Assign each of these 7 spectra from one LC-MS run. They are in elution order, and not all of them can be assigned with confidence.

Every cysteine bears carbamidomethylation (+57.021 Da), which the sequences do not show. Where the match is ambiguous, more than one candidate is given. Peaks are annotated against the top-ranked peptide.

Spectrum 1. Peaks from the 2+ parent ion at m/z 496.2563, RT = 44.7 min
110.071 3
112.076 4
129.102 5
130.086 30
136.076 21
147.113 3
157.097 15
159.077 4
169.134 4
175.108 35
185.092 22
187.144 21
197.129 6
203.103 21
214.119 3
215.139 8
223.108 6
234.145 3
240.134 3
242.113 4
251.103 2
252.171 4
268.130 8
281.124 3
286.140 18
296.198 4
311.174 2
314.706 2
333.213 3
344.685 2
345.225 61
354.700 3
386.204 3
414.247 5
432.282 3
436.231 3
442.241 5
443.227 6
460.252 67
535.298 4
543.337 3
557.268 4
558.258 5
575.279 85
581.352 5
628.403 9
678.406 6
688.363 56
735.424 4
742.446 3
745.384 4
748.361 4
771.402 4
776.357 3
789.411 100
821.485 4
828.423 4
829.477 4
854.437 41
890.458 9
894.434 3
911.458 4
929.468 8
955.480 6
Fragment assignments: 789.411 is y_7, 575.279 is y_5, 460.252 is y_4, 345.225 is y_3, 688.363 is y_6, 175.108 is a_2, 185.092 is b_2-H2O, 203.103 is b_2, 187.144 is TL-CO internal, 286.140 is b_3-H2O, 890.458 is y_8, 215.139 is TL internal, 443.227 is y_4-NH3, 197.129 is TL-H2O internal, 442.241 is y_4-H2O, 558.258 is y_5-NH3, 771.402 is y_7-H2O, 557.268 is y_5-H2O, 386.204 is y_7-H2O^2+, 344.685 is y_6^2+
Putative peptide: TTTLDS(+27.99)GLR
Conf.: 90%
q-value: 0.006
Observed mass: 990.498 Da

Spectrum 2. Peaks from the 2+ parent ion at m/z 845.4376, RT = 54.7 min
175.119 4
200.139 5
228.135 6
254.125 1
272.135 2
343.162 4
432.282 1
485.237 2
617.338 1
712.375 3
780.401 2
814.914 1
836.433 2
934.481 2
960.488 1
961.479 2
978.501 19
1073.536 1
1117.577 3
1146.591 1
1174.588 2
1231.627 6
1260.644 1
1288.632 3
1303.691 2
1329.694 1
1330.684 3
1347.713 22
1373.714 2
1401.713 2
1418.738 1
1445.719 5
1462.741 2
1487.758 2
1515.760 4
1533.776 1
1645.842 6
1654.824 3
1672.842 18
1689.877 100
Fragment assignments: 1689.877 is parent, 1347.713 is y_13, 1231.627 is b_12, 1445.719 is y_14-NH3, 175.119 is y_1, 1515.760 is b_15, 1288.632 is b_13, 1330.684 is y_13-NH3, 1117.577 is b_11, 1462.741 is y_14, 1401.713 is b_14, 272.135 is y_2-NH3, 836.433 is parent-H2O^2+, 1260.644 is a_13, 1533.776 is y_15, 1329.694 is y_13-H2O
Putative peptide: RAN(+0.98)FSALTPASNGLNR
Conf.: 98%
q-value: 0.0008
Observed mass: 1688.861 Da

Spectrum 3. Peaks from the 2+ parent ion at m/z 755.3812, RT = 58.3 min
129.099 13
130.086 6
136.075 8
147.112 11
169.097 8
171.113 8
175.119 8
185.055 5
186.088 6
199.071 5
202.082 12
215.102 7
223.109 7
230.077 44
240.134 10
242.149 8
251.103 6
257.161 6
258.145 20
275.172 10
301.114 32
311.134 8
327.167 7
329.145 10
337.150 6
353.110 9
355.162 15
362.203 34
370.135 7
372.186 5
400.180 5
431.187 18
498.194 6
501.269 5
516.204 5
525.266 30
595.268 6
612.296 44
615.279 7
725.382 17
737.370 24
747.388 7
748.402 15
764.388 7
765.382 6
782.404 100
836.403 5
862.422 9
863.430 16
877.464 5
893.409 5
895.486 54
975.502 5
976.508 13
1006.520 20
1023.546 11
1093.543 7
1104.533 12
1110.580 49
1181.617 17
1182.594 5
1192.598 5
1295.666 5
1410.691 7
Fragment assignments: 782.404 is y_7, 895.486 is y_8, 1110.580 is y_10, 612.296 is y_5, 230.077 is N(+0.98)N internal, 362.203 is y_3, 301.114 is N(+0.98)NA internal, 525.266 is y_4, 258.145 is y_2-NH3, 1006.520 is y_9-NH3, 725.382 is y_6, 1181.617 is y_11, 202.082 is N(+0.98)N-CO internal, 1023.546 is y_9, 147.112 is y_1, 329.145 is b_3, 275.172 is y_2, 311.134 is b_3-H2O, 136.075 is immonium Y, 171.113 is IG internal, 242.149 is QI internal, 215.102 is b_2, 1093.543 is y_10-NH3, 615.279 is b_6, 764.388 is y_7-H2O, 1410.691 is y_13, 223.109 is SY-CO internal, 765.382 is y_7-NH3, 595.268 is y_5-NH3, 257.161 is y_2-H2O, 251.103 is SY internal, 130.086 is y_1-NH3, 186.088 is NA internal, 400.180 is b_4, 877.464 is y_8-H2O, 1295.666 is y_12, 372.186 is a_4
Putative peptide: VN(+0.98)NASQIGLSYSQK
Conf.: 99%
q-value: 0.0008
Observed mass: 1508.748 Da

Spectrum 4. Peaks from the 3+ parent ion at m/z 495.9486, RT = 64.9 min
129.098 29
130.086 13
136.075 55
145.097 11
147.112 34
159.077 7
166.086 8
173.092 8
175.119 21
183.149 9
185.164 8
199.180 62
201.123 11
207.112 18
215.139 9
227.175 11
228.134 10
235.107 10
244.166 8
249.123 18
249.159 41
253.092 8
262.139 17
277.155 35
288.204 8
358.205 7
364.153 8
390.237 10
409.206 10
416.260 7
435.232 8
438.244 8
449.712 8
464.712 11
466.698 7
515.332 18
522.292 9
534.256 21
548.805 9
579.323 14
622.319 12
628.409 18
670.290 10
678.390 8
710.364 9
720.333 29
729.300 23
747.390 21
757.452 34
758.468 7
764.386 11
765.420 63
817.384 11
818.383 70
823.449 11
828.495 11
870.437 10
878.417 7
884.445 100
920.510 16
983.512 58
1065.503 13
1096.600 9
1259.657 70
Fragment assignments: nothing assigned
Putative peptide: not identified
Observed mass: 1484.824 Da

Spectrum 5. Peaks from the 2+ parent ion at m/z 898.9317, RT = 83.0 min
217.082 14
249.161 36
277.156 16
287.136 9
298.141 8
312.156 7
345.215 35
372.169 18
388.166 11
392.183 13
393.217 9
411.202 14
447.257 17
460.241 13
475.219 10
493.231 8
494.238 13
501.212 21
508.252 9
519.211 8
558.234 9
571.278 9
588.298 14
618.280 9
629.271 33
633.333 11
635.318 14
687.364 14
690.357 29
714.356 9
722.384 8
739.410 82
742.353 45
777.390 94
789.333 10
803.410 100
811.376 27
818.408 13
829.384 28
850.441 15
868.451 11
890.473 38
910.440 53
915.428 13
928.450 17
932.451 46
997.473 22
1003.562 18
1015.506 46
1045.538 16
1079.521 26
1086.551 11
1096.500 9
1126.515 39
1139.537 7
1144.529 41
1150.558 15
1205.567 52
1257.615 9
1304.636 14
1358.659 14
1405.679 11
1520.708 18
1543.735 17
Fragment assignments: nothing assigned
Putative peptide: none found
Observed mass: 1795.849 Da

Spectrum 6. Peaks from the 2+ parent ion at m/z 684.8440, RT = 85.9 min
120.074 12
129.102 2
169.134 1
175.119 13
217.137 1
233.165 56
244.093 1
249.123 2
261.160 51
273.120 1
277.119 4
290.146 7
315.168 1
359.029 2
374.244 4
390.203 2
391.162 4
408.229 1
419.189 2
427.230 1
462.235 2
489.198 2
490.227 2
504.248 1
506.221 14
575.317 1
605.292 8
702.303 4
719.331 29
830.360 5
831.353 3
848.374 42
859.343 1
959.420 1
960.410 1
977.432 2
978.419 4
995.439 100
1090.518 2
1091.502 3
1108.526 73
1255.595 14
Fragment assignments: nothing assigned
Putative peptide: unassigned
Observed mass: 1367.673 Da

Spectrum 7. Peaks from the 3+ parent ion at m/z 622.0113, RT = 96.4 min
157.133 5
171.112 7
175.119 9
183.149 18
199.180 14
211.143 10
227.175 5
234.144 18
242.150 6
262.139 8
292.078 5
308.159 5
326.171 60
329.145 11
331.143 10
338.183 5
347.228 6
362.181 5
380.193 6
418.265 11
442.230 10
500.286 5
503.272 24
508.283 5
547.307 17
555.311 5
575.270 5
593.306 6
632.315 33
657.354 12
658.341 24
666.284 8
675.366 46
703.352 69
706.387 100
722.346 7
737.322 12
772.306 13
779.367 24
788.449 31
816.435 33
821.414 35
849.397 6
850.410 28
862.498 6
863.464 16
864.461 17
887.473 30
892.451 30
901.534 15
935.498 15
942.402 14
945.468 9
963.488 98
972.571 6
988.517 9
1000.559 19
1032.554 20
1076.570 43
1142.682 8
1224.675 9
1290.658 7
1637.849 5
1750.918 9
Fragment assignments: 963.488 is b_9, 675.366 is y_5, 1076.570 is b_10, 816.435 is b_8, 788.449 is y_6, 658.341 is y_5-NH3, 901.534 is y_7, 935.498 is a_9, 945.468 is b_9-H2O, 175.119 is y_1, 338.183 is y_5^2+
Putative peptide: TK(+14.02)GMPLSSFLIKPM(+15.99)QR
Conf.: 35%
Alternative assignments: none of these (65%)
Observed mass: 1863.012 Da

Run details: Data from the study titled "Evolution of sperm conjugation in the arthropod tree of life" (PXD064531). Conditions of this sample: organism: Lepyronia quadrangularis; material: spermatostyles (pooled from several males); extract: SDS-PAGE gel slice, in-gel tryptic digest; fraction: gel slice 3. The protease used was trypsin. For these measurements the instrument was Orbitrap Fusion Lumos.